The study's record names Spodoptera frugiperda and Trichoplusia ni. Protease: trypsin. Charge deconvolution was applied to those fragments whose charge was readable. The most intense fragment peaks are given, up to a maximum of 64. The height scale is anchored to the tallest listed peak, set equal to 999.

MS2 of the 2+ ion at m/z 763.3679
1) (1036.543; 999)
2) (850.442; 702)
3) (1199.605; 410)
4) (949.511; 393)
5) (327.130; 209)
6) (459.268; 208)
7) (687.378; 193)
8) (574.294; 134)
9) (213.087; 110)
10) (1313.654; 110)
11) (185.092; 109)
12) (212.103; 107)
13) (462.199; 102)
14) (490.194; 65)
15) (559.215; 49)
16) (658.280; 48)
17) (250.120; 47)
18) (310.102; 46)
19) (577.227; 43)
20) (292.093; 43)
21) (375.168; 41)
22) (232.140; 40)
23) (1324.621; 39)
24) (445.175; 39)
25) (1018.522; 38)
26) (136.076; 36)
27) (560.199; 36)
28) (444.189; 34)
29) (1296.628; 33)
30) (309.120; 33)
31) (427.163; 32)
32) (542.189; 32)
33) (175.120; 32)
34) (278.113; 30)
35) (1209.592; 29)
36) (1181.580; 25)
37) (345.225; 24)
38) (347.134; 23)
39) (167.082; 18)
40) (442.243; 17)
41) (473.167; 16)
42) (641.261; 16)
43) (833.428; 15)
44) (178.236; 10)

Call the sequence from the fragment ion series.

From precursor m/z 763.3679 and charge 2+, the neutral mass comes to 1524.721 Da.

From a start of water plus a proton (19.018), the y ions read from the C-terminal end:
y1 175.120: +156.102 = R
y2 232.140: +57.020 = G
y3 345.225: +113.085 = L/I
y4 459.268: +114.043 = N
y5 574.294: +115.026 = D
y6 687.378: +113.084 = L/I
y7 850.442: +163.064 = Y
y8 949.511: +99.069 = V
y9 1036.543: +87.032 = S
y10 1199.605: +163.062 = Y
y11 1313.654: +114.049 = N
Remaining mass between the last y ion and MH+: 212.07 = maybe D + P; order not shown

From a start of one proton (1.007), the b ions read from the N-terminal end:
b2 213.087: +212.080 = maybe D + P; order not shown
b3 327.130: +114.043 = N
b4 490.194: +163.064 = Y
b5 577.227: +87.033 = S

So far the sequence reads (212.080 Da)NYSVYLDNLGR, with masses in place of the unread parts. Mass does not tell L from I, so L stands for either.

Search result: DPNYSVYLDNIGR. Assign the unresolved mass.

- DP: calculated 212.080, observed 212.080
Peptide mass: 1524.721 Da (calculated).

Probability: 99%
Fragment annotation:
m/z 136.08: Imm-Y
m/z 175.12: y_1
m/z 185.09: a_2
m/z 212.10: internal-PN
m/z 213.09: b_2
m/z 232.14: y_2
m/z 250.12: internal-NY-CO
m/z 278.11: internal-NY
m/z 309.12: b_3-H2O
m/z 310.10: b_3-NH3
m/z 327.13: b_3
m/z 345.23: y_3
m/z 375.17: internal-PNY
m/z 442.24: y_4-NH3
m/z 459.27: y_4
m/z 462.20: a_4
m/z 473.17: b_4-NH3
m/z 490.19: b_4
m/z 559.22: b_5-H2O
m/z 560.20: b_5-NH3
m/z 574.29: y_5
m/z 577.23: b_5
m/z 658.28: b_6-H2O
m/z 687.38: y_6
m/z 850.44: y_7
m/z 949.51: y_8
m/z 1036.54: y_9
m/z 1199.61: y_10
m/z 1296.63: y_11-NH3
m/z 1313.65: y_11